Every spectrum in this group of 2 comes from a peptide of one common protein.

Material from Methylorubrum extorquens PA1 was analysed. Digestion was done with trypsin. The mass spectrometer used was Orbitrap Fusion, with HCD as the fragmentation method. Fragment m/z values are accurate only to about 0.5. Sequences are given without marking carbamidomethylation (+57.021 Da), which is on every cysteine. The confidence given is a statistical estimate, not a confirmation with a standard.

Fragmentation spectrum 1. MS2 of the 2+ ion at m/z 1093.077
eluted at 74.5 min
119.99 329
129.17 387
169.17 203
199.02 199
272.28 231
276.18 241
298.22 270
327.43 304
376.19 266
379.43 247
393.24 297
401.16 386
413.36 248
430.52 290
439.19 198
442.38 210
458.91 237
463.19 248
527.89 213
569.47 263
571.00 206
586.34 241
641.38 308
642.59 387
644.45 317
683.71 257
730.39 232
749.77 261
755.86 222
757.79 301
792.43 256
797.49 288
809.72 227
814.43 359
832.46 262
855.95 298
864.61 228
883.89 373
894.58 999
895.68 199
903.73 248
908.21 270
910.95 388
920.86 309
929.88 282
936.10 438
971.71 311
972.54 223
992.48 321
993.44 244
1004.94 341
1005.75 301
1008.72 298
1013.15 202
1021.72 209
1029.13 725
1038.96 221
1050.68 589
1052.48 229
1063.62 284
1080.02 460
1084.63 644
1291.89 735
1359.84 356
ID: KWDVLIAPRPDPVEGFMSK
Chance of being right: 99%
Fragment matches: 129.17 [y1-H2O]; 298.22 [b2-NH3]; 413.36 [b3-NH3]; 569.47 [y5]; 642.59 [b5]; 797.49 [y7]; 894.58 [y8]; 936.10 [y17++]; 1029.13 [y18++]; 1291.89 [b11]; 1359.84 [y12]

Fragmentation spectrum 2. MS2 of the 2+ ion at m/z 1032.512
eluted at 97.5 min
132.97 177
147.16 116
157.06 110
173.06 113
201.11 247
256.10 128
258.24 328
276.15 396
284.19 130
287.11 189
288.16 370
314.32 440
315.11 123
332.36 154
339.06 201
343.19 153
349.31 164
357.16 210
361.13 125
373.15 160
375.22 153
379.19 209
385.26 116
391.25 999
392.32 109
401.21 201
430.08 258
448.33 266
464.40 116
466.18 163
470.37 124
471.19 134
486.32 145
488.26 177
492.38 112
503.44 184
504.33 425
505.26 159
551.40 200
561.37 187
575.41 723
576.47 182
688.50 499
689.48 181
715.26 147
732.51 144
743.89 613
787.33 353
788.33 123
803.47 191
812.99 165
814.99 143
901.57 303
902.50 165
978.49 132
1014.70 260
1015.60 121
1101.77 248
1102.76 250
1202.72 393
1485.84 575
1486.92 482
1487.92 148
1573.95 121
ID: ISMCSPWTSINVLAIDEK
Chance of being right: 99%
Fragment matches: 147.16 [y1]; 173.06 [a2]; 201.11 [b2]; 258.24 [y2-H2O]; 276.15 [y2]; 314.32 [b3-H2O]; 332.36 [b3]; 373.15 [y3-H2O]; 391.25 [y3]; 392.32 [y3 M+1]; 486.32 [y4-H2O]; 492.38 [b4]; 504.33 [y4]; 505.26 [y4 M+1]; 551.40 [y10++ or a5]; 561.37 [b5-H2O]; 575.41 [y5]; 576.47 [y5 M+1]; 688.50 [y6]; 689.48 [y6 M+1]; 743.89 [y13++]; 787.33 [y14++ or y7]; 901.57 [y8]; 902.50 [y8 M+1]; 1014.70 [y9]; 1015.60 [y9 M+1]; 1101.77 [y10]; 1202.72 [y11]; 1485.84 [y13]; 1486.92 [y13 M+1]

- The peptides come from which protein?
  Amidinotransferase (gatm, A0A1S1P0T0).

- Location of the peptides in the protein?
  KWDVLIAPRPDPVEGFMSK (307-325), ISMCSPWTSINVLAIDEK (326-343).

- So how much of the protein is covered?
  Together they cover 37 out of 397 residues (9%).